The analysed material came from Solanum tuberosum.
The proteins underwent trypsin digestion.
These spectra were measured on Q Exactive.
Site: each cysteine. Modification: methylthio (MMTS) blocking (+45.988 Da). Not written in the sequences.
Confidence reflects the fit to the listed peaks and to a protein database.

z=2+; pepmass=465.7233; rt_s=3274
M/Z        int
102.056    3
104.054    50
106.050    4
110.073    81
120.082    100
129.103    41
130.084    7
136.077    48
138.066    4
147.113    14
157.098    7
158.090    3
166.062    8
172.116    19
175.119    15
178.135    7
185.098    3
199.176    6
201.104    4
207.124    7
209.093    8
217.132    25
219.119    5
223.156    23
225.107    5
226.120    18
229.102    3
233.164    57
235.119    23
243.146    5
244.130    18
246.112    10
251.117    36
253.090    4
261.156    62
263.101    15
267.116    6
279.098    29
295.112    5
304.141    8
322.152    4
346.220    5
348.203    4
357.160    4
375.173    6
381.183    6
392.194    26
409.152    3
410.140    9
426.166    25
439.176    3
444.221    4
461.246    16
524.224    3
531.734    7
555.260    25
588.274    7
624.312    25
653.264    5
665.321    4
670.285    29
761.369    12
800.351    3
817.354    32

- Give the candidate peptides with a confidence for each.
  - IFDYMNK, almost certain

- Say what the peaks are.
  147.11 y1
392.19 y3
555.26 y4
817.35 y6
261.16 b2
670.29 b5
129.10 y1-18
130.08 y1-17
244.13 y2-17
375.17 y3-17
653.26 y5-17
243.15 b2-18
233.16 a2
263.10 int FD
267.12 int YM-28
279.10 int DY
295.11 int YM
409.15 int YMN
410.14 int DYM
426.17 int FDY
104.05 Imm-M
120.08 Imm-F
136.08 Imm-Y

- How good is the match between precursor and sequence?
  The calculated m/z comes out at 465.7231, for an error of +0.4 ppm.

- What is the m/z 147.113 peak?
  The peak at m/z 147.113 comes from y1, that is, the last residue (K), charge 1+.

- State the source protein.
  Aspartic proteinase (KY290_032794, A0ABQ7UD25), residues 405 to 411 (other genes whose proteins hold it: 1).

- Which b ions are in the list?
  b2 and b5.